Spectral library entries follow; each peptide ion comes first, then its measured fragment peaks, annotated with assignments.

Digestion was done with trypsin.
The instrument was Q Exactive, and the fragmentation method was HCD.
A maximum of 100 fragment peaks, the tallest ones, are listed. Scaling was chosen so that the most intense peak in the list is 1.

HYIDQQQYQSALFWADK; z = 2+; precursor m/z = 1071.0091
- 110.072 ... 0.531 H immonium
- 118.996 ... 0.052
- 120.081 ... 0.121 F immonium
- 129.103 ... 0.071 y1-H2O
- 130.066 ... 0.045
- 130.086 ... 0.052 y1-NH3
- 136.076 ... 0.068 Y immonium
- 138.067 ... 0.052
- 147.113 ... 0.209 y1
- 159.091 ... 0.320 W immonium
- 215.445 ... 0.042
- 227.175 ... 0.050
- 262.086 ... 0.200
- 262.140 ... 0.360 y2
- 273.135 ... 0.626 a2
- 284.162 ... 0.138
- 301.130 ... 1.000 b2
- 333.178 ... 0.518 y3
- 340.125 ... 0.043
- 375.171 ... 0.810
- 387.208 ... 0.182
- 396.203 ... 0.367 b3-H2O
- 414.215 ... 0.300 b3
- 460.263 ... 0.176
- 470.243 ... 0.140
- 488.255 ... 0.897
- 494.172 ... 0.052
- 500.299 ... 0.046
- 516.248 ... 0.137
- 519.258 ... 0.795 y4
- 529.243 ... 0.357 b4
- 556.321 ... 0.041
- 557.273 ... 0.053
- 566.291 ... 0.043
- 573.342 ... 0.127
- 575.286 ... 0.139
- 583.329 ... 0.125
- 601.340 ... 0.325
- 602.770 ... 0.041 b9++
- 607.255 ... 0.299
- 637.288 ... 0.132 b10-H2O++
- 646.290 ... 0.122 b10++
- 657.302 ... 0.207 b5
- 666.327 ... 0.484 y5
- 670.365 ... 0.055
- 672.806 ... 0.190 b11-H2O++
- 674.334 ... 0.056
- 688.376 ... 0.054
- 720.336 ... 0.294
- 738.356 ... 0.073 b12++
- 776.357 ... 0.043
- 779.410 ... 0.190 y6
- 785.360 ... 0.237 b6
- 786.352 ... 0.054
- 802.371 ... 0.042
- 803.377 ... 0.069 b13-NH3++
- 833.425 ... 0.050 y7-NH3
- 850.451 ... 0.134 y7
- 851.438 ... 0.055
- 896.425 ... 0.053
- 913.420 ... 0.265 b7
- 937.474 ... 0.245 y8
- 938.502 ... 0.115
- 1006.972 ... 0.054
- 1007.487 ... 0.054
- 1038.918 ... 0.045
- 1048.499 ... 0.069 y9-NH3
- 1053.511 ... 0.059
- 1061.995 ... 0.127 parent-H2O++
- 1062.499 ... 0.322 parent-NH3++
- 1065.545 ... 0.163 y9
- 1066.523 ... 0.049
- 1076.483 ... 0.182 b8
- 1108.534 ... 0.130
- 1199.682 ... 0.282
- 1204.535 ... 0.161 b9
- 1228.602 ... 0.259 y10
- 1274.554 ... 0.042 b10-NH3
- 1291.577 ... 0.057 b10
- 1344.577 ... 0.058
- 1345.614 ... 0.050
- 1356.659 ... 0.193 y11
- 1362.631 ... 0.213
- 1363.611 ... 0.138
- 1458.739 ... 0.154
- 1468.650 ... 0.042
- 1475.693 ... 0.372 b12
- 1484.725 ... 0.151 y12
- 1551.631 ... 0.047
- 1557.851 ... 0.051
- 1595.763 ... 0.051 y13-NH3
- 1612.779 ... 0.146 y13
- 1613.754 ... 0.062
- 1622.757 ... 0.324 b13
- 1727.794 ... 0.174 y14
- 1728.809 ... 0.241 y14 isotope
- 1808.840 ... 0.054 b14
- 1809.821 ... 0.059
- 1840.901 ... 0.336 y15
- 1995.859 ... 0.047
Estimated probability: 99%